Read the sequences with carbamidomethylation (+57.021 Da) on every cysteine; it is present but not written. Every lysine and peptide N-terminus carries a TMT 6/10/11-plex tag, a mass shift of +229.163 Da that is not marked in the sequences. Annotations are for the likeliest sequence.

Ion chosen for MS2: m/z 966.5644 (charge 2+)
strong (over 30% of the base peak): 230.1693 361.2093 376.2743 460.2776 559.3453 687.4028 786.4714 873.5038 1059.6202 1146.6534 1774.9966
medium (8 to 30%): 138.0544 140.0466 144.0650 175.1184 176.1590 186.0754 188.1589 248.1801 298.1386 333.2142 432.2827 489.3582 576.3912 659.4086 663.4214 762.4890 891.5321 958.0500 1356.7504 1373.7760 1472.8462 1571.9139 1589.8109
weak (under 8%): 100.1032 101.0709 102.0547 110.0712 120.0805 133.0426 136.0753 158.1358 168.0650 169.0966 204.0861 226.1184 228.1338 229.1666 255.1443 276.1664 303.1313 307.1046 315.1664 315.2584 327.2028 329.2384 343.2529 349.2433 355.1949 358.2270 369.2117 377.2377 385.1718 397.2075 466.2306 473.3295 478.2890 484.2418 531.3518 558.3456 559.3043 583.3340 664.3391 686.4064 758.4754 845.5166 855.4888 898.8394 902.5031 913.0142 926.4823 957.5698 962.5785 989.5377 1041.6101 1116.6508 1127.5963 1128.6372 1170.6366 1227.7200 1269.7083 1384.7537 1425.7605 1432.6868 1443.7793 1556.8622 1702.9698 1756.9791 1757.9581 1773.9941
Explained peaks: 376.2743 (y1 +K) | 489.3582 (y2 +L) | 576.3912 (y3 +S) | 663.4214 (y4 +S) | 762.4890 (y5 +V) | 891.5321 (y6 +E) | 1059.6202 (y8 +PA) | 1146.6534 (y9 +S) | 1373.7760 (y11 +QV) | 1472.8462 (y12 +V) | 1571.9139 (y13 +V) | 361.2093 (b1 +M) | 460.2776 (b2 +V) | 559.3453 (b3 +V) | 687.4028 (b4 +Q) | 786.4714 (b5 +V) | 873.5038 (b6 +S) | 1170.6366 (b9 +PAE) | 1269.7083 (b10 +V) | 1443.7793 (b12 +SS) | 1556.8622 (b13 +L) | 1128.6372 (y9-H2O) | 1227.7200 (y10-H2O) | 855.4888 (b6-H2O) | 1425.7605 (b12-H2O) | 333.2142 (a1) | 432.2827 (a2) | 531.3518 (a3) | 659.4086 (a4) | 758.4754 (a5) | 958.0500 (p-NH3(2+)) | 169.0966 (int PA) | 228.1338 (int VQ) | 298.1386 (int PAE) | 315.1664 (int QVS) | 327.2028 (int VVQ) | 355.1949 (int VSPA) | 385.1718 (int SPAE) | 397.2075 (int PAEV) | 484.2418 (int PAEVS) | 101.0709 (Imm-Q) | 102.0547 (Imm-E) | 230.1693 (whole tag)
Peptide call: MVVQVSPAEVSSLK (almost certain, 99%)
Calculated mass: 1931.1167 Da
Mass error: -1.3 ppm
Explained intensity: 75%
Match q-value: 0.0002

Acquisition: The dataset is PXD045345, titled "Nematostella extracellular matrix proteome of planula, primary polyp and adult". The sample is from Nematostella vectensis. Sample details: material: decellularized mesoglea (extracellular matrix). Protease: trypsin. Instrument used: Q Exactive.